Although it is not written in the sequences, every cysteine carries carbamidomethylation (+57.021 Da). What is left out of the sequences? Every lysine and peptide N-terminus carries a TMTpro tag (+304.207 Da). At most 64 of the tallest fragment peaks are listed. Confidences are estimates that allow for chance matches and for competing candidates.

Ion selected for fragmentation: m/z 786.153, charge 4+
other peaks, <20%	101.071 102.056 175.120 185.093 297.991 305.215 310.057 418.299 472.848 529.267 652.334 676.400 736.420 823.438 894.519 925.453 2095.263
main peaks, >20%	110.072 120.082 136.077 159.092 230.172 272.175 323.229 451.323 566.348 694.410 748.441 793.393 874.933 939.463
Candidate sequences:
  FREFLETQDDYEPSWSLQDK (90%)
Modified residues: only the fixed ones
Monoisotopic mass: 3140.5588 Da
Share of listed intensity explained: 60%
Bonds covered: 7 of 19
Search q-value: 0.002
Protein: ADP-ribosylation factor GTPase-activating protein 1 (Arfgap1, Q9EPJ9)
Position in protein: 83-102
Protein's organism: Mus musculus
Order not fixed by the main ion series: F1-D10, P13-W15, S16-L17
Annotation: 451.323 = y1, 566.348 = y2, 694.410 = y3, 894.519 = y5, 793.393 = b10(2+), 874.933 = b11(2+), 939.463 = b12(2+), 676.400 = y3-18, 185.093 = int. PS, 101.071 = Q immonium, 102.056 = E immonium, 120.082 = F immonium, 136.077 = Y immonium, 159.092 = W immonium, 305.215 = whole tag

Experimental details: Source organism: Mus musculus. Sample details: material: medial prefrontal cortex. Digestion protease: trypsin. These spectra were measured on Orbitrap Fusion Lumos.